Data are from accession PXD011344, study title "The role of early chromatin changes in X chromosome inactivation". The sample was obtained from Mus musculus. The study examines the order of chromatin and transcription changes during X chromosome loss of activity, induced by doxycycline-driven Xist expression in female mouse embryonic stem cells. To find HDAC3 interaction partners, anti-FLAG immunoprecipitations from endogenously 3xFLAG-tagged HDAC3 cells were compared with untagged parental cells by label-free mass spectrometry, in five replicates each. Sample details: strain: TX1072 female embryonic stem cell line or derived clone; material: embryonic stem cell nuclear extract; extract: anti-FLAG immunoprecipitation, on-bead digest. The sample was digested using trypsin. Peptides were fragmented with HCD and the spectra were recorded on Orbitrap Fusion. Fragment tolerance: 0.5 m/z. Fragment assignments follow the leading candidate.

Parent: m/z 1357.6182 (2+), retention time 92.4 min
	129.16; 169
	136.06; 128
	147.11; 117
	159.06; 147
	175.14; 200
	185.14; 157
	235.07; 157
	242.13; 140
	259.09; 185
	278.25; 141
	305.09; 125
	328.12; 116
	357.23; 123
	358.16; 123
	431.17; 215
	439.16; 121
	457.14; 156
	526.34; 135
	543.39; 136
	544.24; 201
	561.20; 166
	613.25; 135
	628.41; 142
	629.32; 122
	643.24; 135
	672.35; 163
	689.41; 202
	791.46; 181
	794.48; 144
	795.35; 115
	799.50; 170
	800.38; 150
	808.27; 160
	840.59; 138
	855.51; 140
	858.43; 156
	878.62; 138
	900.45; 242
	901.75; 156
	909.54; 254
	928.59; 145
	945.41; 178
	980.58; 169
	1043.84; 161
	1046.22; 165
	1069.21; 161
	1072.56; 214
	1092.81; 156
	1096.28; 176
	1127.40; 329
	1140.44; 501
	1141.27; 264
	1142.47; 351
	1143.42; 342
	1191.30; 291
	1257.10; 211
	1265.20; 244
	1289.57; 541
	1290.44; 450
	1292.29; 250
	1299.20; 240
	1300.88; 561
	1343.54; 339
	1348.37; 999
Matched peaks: 175.14 is y1 +R, 561.20 is y5, 980.58 is y10, 1127.40 is y11 +F, 1142.47 is y21++, 431.17 is b4, 544.24 is b5 +L, 672.35 is b6 +Q, 858.43 is b7 +W, 945.41 is b8 +S, 357.23 is y3-H2O, 358.16 is y3-NH3, 1348.37 is parent-H2O++
Best hit: SVEDLQWSPTEDTVFASCSADASIR
Conf.: fairly confident
Runners-up: none
PTMs: none
Precursor mass error: +1.5 ppm
Share of listed intensity explained: 25%
Cleavages seen: 9 of 24
Observed mass: 2713.222 Da